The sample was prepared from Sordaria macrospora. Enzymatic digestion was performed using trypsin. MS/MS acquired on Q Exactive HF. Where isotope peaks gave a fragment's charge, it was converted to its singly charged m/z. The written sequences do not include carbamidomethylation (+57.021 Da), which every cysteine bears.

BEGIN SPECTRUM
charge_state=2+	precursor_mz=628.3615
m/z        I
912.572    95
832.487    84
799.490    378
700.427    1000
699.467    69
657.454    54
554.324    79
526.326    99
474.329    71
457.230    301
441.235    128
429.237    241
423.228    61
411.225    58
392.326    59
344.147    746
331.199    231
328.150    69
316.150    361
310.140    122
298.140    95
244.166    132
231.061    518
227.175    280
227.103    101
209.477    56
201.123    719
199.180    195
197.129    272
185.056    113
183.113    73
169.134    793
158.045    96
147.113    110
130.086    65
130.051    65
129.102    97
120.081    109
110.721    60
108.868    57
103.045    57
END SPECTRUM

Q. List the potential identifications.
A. N(deam)DILVPETLLK
Chance of being right: 98%

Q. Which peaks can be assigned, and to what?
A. 129.102: y1-H2O, 130.086: y1-NH3, 147.113: y1, 169.134: VP-CO internal, 197.129: VP internal, 199.180: IL-CO internal, 227.103: PE internal, 227.175: IL internal, 231.061: b2, 310.140: PET-H2O internal, 316.150: a3, 328.150: PET internal, 344.147: b3, 429.237: a4, 441.235: PETL internal, 457.230: b4, 474.329: y4, 700.427: y6, 799.490: y7, 912.572: y8

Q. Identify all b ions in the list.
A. b2, b3 and b4.

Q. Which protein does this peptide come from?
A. 60S ribosomal protein L7 (SMACR_02108, A0A8S8ZG88), residues 9 to 19.

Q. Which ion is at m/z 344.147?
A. m/z 344.147 = b3; the first 3 residues (NDI), charge 1+.

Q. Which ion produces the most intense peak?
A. The annotation at m/z 700.427 is y6, which stands for the last 6 residues (PETLLK), charge 1+.